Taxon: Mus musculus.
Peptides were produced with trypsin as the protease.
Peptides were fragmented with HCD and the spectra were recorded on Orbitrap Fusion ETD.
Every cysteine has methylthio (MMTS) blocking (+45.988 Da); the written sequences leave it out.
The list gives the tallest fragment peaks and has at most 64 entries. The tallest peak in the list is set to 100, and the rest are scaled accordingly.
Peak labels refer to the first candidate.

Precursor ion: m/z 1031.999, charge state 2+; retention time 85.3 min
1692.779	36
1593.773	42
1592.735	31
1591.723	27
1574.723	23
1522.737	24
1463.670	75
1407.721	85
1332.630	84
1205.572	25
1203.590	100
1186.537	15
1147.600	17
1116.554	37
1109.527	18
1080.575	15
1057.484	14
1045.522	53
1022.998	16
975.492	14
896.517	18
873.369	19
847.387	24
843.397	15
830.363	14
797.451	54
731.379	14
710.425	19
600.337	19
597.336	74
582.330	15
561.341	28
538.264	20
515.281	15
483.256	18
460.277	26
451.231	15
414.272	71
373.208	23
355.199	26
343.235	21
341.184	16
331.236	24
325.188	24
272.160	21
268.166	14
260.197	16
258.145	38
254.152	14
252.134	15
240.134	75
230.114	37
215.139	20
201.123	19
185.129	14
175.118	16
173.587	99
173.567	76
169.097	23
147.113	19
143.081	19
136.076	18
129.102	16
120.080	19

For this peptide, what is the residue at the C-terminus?
Lysine, i.e. K.

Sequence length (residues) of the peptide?
A total of 19 residues.

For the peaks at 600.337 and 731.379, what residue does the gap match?
A gap of 131.042 fits methionine (M), residue mass 131.040.

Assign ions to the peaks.
y1 +K = 147.113; y2 +L = 260.197; y3 +A = 331.236; y4 +E = 460.277; y5 +H = 597.336; y6 +I = 710.425; y7 +S = 797.451; y8 +V = 896.517; y9 +C = 1045.522; y10 +A = 1116.554; y11 +S = 1203.590; y12 +E = 1332.630; y13 +M = 1463.670; y14 +Q = 1591.723; y15 +T = 1692.779; b3 +VSA = 258.145; b6 +LTQ = 600.337; b7 +M = 731.379; y1-H2O = 129.102; b2-H2O = 169.097; b3-H2O = 240.134; b6-H2O = 582.330; b8-NH3 = 843.397; precursor-H2O²⁺ = 1022.998; internal-AL = 185.129; internal-SI = 201.123; internal-LT = 215.139; internal-TQ = 230.114; internal-SAL-H2O = 254.152; internal-SAL = 272.160; internal-SALT = 373.208; internal-IHEA = 451.231; y14+i = 1592.735

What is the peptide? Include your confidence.
VSALTQMESACVSIHEALK - 99%